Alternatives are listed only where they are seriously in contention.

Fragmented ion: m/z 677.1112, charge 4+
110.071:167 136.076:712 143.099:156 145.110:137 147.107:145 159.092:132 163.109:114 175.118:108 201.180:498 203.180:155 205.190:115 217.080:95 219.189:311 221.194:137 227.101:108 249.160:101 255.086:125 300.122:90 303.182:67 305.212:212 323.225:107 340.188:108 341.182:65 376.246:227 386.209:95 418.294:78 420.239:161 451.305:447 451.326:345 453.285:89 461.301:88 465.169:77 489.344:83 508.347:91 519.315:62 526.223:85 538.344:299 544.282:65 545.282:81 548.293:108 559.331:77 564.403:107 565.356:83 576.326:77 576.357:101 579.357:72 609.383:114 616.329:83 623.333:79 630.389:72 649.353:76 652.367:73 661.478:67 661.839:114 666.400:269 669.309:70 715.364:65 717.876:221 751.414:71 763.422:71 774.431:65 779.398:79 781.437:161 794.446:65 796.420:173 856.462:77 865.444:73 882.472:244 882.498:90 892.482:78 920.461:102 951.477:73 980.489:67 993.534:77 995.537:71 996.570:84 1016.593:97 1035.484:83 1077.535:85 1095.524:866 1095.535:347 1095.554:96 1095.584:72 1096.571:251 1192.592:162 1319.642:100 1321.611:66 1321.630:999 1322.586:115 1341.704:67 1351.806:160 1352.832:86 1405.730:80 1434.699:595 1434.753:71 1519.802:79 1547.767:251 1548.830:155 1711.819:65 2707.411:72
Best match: (itraq8)-RDGYPSDPELIYLTDGASK(itraq8) (confidence 0.99)
Modified residues: an iTRAQ 8-plex tag on the N-terminus and an iTRAQ 8-plex tag on K19; Molecular formula: C106[13C]14H189N29[15N]2O39; Monoisotopic mass: 2704.4169 Da; Precursor error: -0.5 ppm; Taxon: Arachis hypogaea; Measured neutral mass: 2704.416 Da; Residues the ladder does not order: R1-Y4, P5-D7, I11-L13
Annotation: {"imm. Y": 136.076, "whole tag": 305.212, "internal PEL": 340.188, "y1": 451.326, "y2": 538.344, "y3": 609.383, "b3-NH3": 616.329, "y4": 666.400, "b10^2": 717.876, "y5-H2O": 763.422, "b4-NH3": 779.398, "y5": 781.437, "b4": 796.420, "y6-NH3": 865.444, "y6": 882.472, "b7-H2O": 1077.535, "b7": 1095.535, "b8": 1192.592, "b9": 1321.630, "b10": 1434.699}

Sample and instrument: Derived from Arachis hypogaea. The proteins were cleaved with trypsin. Instrument for these spectra: TripleTOF 5600.